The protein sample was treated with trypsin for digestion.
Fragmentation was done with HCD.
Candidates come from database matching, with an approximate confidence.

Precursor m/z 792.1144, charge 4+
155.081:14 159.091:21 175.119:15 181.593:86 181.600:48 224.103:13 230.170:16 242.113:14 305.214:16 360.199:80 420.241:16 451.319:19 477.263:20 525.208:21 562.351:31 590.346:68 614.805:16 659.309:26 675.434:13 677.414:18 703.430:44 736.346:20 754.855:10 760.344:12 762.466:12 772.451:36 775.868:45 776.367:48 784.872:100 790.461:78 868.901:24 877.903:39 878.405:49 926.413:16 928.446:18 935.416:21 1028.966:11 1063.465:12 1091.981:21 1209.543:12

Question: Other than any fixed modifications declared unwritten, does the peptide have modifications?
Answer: Yes, the peptide has a TMTpro tag on the N-terminus and phosphorylation on S8.

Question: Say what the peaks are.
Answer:
ion	m/z
y1 +R	175.119
y4 +GAG	360.199
y7 +PSD	659.309
y10 +PAT	928.446
y13^2 +GSR	614.805
y16^2 +GGE	736.346
y17^2 +P	784.872
y19^2 +GE	877.903
b1 +(tmtpro)-D	420.241
b2 +G	477.263
b3 +L	590.346
b4 +L	703.430
b5 +S	790.461
y17-H2O^2	775.868
y17-NH3^2	776.367
y19-H2O^2	868.901
y20-NH3^2	926.413
b5-H2O	772.451
a3	562.351
a4	675.434
a5	762.466
internal-PG	155.081
internal-SPG-H2O	224.103
internal-SPG	242.113
W immonium	159.091
cleaved tag	305.214
y19^2 isotope	878.405

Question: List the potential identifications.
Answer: (tmtpro)-DGLLSPGS(ph)WNGEPGGEGSRPATPSDGAGR (confidence 85%) / (tmtpro)-DGLLS(ph)PGSWNGEPGGEGSRPATPSDGAGR (confidence 10%)